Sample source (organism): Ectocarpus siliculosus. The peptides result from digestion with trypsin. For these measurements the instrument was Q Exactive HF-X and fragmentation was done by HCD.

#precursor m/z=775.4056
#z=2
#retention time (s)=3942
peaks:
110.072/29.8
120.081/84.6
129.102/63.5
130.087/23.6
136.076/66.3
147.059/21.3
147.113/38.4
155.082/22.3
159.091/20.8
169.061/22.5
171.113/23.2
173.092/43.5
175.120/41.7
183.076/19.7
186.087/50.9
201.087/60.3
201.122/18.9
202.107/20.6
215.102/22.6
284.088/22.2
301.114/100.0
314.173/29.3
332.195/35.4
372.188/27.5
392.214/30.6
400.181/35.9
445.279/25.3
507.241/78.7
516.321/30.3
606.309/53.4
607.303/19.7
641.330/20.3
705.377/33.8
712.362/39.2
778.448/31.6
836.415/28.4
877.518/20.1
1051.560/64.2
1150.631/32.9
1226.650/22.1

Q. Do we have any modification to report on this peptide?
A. Affirmative: propionamide on C6.

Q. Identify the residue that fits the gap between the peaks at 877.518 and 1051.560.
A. Subtraction gives 174.042, which matches the residue mass of cysteine (C) with propionamide (174.046).

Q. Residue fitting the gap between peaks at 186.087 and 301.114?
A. Peak-to-peak difference 115.027; matches aspartate (D), residue mass 115.027.

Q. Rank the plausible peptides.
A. GQDVVC(pam)VYVAIGQK
Match confidence: highly likely

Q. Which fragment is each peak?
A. b3 = 301.114; immonium Y = 136.076; y9 = 1051.560; y1-H2O = 129.102; b2 = 186.087; y1 = 147.113; b4 = 400.181; y3 = 332.195; y10 = 1150.631; y7 = 778.448; y5 = 516.321; DVV internal = 314.173; a4 = 372.188; y4 = 445.279; y1-NH3 = 130.087; VA internal = 171.113; DV internal = 215.102; b2-NH3 = 169.061; b3-NH3 = 284.088; y8 = 877.518

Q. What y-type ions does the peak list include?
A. y1, y3, y4, y5, y7, y8, y9 and y10.

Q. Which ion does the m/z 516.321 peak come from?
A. m/z 516.321 is assigned as y5, that is, the last 5 residues (AIGQK), charge 1+.

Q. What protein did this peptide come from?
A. ATP synthase subunit alpha, chloroplastic (atpA, D1J797), residues 187 to 200.